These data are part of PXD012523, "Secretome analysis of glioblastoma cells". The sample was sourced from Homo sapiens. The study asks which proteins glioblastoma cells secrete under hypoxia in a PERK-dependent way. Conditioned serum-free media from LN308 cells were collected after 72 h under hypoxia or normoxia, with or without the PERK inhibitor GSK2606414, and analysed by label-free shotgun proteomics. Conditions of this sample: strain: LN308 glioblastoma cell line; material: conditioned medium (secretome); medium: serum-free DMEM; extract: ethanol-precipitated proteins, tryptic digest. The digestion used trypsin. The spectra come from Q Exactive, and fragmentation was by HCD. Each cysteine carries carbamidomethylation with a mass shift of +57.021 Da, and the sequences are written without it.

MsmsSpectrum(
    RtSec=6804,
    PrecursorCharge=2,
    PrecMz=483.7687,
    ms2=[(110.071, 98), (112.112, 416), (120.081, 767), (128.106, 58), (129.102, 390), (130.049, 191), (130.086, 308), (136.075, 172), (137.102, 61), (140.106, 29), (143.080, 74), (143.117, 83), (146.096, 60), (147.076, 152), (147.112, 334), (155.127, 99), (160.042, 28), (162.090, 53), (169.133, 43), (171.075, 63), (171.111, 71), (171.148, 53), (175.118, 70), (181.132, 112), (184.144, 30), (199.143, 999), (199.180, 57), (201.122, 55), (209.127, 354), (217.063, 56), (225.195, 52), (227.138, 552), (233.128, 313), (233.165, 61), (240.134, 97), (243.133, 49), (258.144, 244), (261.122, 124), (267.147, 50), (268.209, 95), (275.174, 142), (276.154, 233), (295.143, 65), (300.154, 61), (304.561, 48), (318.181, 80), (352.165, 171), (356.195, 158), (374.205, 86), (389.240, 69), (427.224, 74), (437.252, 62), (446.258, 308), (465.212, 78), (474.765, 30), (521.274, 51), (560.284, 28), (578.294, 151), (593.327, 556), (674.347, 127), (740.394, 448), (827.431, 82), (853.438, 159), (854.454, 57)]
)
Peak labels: 147.112 y1 +K, 276.154 y2 +E, 389.240 y3 +L, 446.258 y4 +G, 593.327 y5 +F, 740.394 y6 +F, 827.431 y7 +S, 140.106 b1 +(+26)-L, 227.138 b2 +S, 374.205 b3 +F, 521.274 b4 +F, 578.294 b5 +G, 129.102 y1-H2O, 130.086 y1-NH3, 258.144 y2-H2O, 209.127 b2-H2O, 356.195 b3-H2O, 560.284 b5-H2O, 112.112 a1, 199.143 a2, 474.765 p-H2O++, 143.117 int GL-CO, 171.111 int GL, 243.133 int LE, 267.147 int FF-CO, 295.143 int FF, 300.154 int GLE, 318.181 int FGL, 352.165 int FFG, 120.081 Imm-F
Sequence: (+26)-LSFFGLEK
Conf.: good
Precursor mass error: +0.6 ppm
Backbone bonds with an ion: 7 of 7
Protein's organism: Homo sapiens